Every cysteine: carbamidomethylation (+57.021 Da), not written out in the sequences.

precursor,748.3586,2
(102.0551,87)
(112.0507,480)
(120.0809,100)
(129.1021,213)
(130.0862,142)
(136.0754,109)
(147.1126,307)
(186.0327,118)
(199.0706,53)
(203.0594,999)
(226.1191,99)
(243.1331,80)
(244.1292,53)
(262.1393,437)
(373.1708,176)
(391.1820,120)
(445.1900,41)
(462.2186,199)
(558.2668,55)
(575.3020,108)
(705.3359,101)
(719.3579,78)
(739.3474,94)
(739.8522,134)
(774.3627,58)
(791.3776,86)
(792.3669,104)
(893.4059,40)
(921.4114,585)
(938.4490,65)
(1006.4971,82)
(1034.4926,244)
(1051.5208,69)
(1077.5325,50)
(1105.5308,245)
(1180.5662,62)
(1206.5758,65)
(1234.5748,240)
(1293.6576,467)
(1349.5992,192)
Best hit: [+42.0106]-CLELFSELAEDK (0.90)
Theoretical neutral mass: 1494.6912 Da; Mass error: +7.6 ppm; Cleavages seen: 11 of 11; Protein: Heat shock protein HSP 90-beta (HSP90AB1, P08238); Position in protein: 412-423; Measured neutral mass: 1494.703 Da; Order taken from the database: none
Peak assignments:
(102.0551,87) imm E
(112.0507,480) ?
(120.0809,100) imm F
(129.1021,213) y1-H2O
(130.0862,142) y1-NH3
(136.0754,109) ?
(147.1126,307) y1
(186.0327,118) ?
(199.0706,53) ?
(203.0594,999) ?
(226.1191,99) ?
(243.1331,80) int(LE)
(244.1292,53) y2-H2O
(262.1393,437) y2
(373.1708,176) y3-H2O
(391.1820,120) y3
(445.1900,41) y4-NH3
(462.2186,199) y4
(558.2668,55) b4
(575.3020,108) y5
(705.3359,101) b5
(719.3579,78) ?
(739.3474,94) prec-H2O^2
(739.8522,134) prec-NH3^2
(774.3627,58) b6-H2O
(791.3776,86) y7
(792.3669,104) b6
(893.4059,40) a7
(921.4114,585) b7
(938.4490,65) y8
(1006.4971,82) a8
(1034.4926,244) b8
(1051.5208,69) y9
(1077.5325,50) a9
(1105.5308,245) b9
(1180.5662,62) y10
(1206.5758,65) a10
(1234.5748,240) b10
(1293.6576,467) y11
(1349.5992,192) b11

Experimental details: The sample analysed here came from Homo sapiens. Sample conditions: strain: HCT116; material: cells; medium: SILAC RPMI 1640 with dialysed fetal bovine serum; method: triple SILAC, Q Exactive DDA Top12 proteome. Proteolytic enzyme: trypsin. These are HCD spectra.